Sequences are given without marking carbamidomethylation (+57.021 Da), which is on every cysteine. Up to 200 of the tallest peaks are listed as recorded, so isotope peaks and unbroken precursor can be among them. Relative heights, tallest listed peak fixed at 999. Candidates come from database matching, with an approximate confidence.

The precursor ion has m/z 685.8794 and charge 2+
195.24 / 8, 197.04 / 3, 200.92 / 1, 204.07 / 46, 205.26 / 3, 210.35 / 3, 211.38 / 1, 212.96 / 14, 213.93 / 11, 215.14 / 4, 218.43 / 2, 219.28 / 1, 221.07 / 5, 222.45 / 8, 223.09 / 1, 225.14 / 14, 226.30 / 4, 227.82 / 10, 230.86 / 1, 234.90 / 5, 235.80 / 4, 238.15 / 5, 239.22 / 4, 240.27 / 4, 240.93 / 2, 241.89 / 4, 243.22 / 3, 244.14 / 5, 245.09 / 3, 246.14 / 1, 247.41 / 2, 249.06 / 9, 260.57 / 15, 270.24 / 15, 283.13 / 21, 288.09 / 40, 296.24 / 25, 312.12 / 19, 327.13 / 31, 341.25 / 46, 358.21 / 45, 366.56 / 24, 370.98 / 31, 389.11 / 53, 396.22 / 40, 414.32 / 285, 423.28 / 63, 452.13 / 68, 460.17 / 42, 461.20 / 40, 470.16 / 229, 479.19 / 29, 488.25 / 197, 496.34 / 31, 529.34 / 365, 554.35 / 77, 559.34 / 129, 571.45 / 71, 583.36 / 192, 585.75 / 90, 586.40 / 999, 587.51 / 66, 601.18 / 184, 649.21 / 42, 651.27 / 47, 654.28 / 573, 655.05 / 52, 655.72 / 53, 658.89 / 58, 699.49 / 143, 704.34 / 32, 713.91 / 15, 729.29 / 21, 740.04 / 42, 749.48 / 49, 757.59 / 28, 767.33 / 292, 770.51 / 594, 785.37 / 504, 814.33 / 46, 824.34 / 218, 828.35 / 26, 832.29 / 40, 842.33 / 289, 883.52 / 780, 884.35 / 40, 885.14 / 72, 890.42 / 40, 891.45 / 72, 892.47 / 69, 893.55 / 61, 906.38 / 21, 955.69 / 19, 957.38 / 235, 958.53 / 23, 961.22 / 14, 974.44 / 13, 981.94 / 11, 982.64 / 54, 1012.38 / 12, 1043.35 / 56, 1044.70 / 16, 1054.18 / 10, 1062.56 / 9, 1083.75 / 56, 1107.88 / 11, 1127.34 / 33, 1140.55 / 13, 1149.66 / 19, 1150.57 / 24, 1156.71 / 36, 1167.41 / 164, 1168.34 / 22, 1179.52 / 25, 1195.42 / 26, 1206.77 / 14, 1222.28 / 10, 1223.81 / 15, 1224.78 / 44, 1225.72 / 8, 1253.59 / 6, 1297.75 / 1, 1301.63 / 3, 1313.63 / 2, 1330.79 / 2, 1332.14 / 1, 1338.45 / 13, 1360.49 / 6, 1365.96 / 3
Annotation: [(204.07, "y2+"), (414.32, "y4+"), (529.34, "y5+"), (586.40, "y6+"), (699.49, "y7+"), (770.51, "y8+"), (883.52, "y9+"), (982.64, "y10+"), (1083.75, "y11+"), (288.09, "b3+"), (389.11, "b4+"), (488.25, "b5+"), (601.18, "b6+"), (785.37, "b8+"), (842.33, "b9+"), (957.38, "b10+"), (1167.41, "b12+"), (1224.78, "b13+"), (396.22, "y4-H2O+"), (470.16, "b5-H2O+"), (583.36, "b6-H2O+"), (654.28, "b7-H2O+"), (767.33, "b8-H2O+"), (824.34, "b9-H2O+"), (460.17, "a5+"), (587.51, "y6+ isotope"), (884.35, "y9+ isotope"), (958.53, "b10+ isotope"), (1168.34, "b12+ isotope"), (1225.72, "b13+ isotope")]
Peptide matches:
#1 TGETVIAIGDPLGK [0.99]
Elemental formula: C60H103N15O21
Theoretical neutral mass: 1369.7453 Da
Cleavages seen: 10 of 13
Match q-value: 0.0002
Protein: Serine protease Do-like HtrA (htrA, O34358)
Protein positions: 234-247
Species: Bacillus subtilis
Measured neutral mass: 1369.744 Da

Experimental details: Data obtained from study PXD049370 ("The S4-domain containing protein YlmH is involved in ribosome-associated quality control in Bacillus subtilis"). The sample comes from Bacillus subtilis subsp. subtilis str. 168. FLAG-tagged protein pulled down with anti-FLAG M2 beads from LB-grown cells, SDS-PAGE, in-gel trypsin digestion, C18 cleanup; Easy-nLC 1200, 50 cm C18 column, 60 min gradient, Q Exactive Plus, HCD, label-free. Sample conditions: strain: 168; material: cells; medium: LB; extract: anti-FLAG affinity pull-down, in-gel tryptic digest. Protease used: trypsin. The instrument used was Q Exactive Plus. Fragments were measured at unit resolution, so match them within 0.5 m/z.